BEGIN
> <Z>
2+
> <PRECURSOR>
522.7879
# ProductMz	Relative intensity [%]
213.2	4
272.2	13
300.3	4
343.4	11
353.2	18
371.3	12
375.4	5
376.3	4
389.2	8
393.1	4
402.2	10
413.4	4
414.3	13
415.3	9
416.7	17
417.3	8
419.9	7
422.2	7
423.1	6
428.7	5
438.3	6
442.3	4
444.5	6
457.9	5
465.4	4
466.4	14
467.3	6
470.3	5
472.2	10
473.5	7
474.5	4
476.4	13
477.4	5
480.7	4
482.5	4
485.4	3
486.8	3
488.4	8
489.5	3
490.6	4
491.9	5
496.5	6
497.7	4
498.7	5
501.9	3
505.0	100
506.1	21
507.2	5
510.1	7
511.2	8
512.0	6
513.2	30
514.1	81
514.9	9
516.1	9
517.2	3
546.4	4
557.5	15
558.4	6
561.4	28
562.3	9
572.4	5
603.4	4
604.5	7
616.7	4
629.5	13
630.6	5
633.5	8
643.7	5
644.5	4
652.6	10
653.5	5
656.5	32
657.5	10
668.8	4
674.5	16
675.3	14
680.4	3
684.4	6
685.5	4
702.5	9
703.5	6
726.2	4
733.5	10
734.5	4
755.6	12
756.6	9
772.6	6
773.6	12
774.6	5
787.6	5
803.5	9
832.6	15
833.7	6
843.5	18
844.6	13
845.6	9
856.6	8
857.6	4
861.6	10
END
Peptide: STTVVDVAPR
Reliability: 99%
Not ruled out: none
Modifications: none
Formula: C44H77N13O16
Precursor mass error: +0.1 ppm
Matched intensity: 27%
Bond coverage: 7 of 9
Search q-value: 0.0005
Source protein: Rhodanese domain-containing protein (SELMODRAFT_445878, D8SM14)
Location: 400-409
Observed mass: 1043.561 Da
Order not fixed by the main ion series: S1-T2, P9-R10
Matched peaks: 514.1 = precursor-H2O 2+, 656.5 = y6, 674.5 = a7, 557.5 = y5, 272.2 = b3-H2O or y2, 773.6 = b8, 755.6 = y7, 371.3 = b4-H2O, 343.4 = y3, 657.5 = y6 isotope, 702.5 = b7, 856.6 = y8, 488.4 = b5, 684.4 = b7-H2O, 558.4 = y5 isotope, 774.6 = b8 isotope, 603.4 = b6, 442.3 = y4, 857.6 = y8 isotope, 489.5 = b5 isotope

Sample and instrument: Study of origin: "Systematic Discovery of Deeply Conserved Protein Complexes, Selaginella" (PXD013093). This sample is of Selaginella moellendorffii origin. The sample: run type: fraction series; material: green tissue; extract: native protein extract, size exclusion chromatography; fraction: SEC fraction 05. Digestion protease: trypsin. The instrument in this experiment was Orbitrap Fusion Lumos. Fragment masses are of low resolution, good to about 0.5 m/z.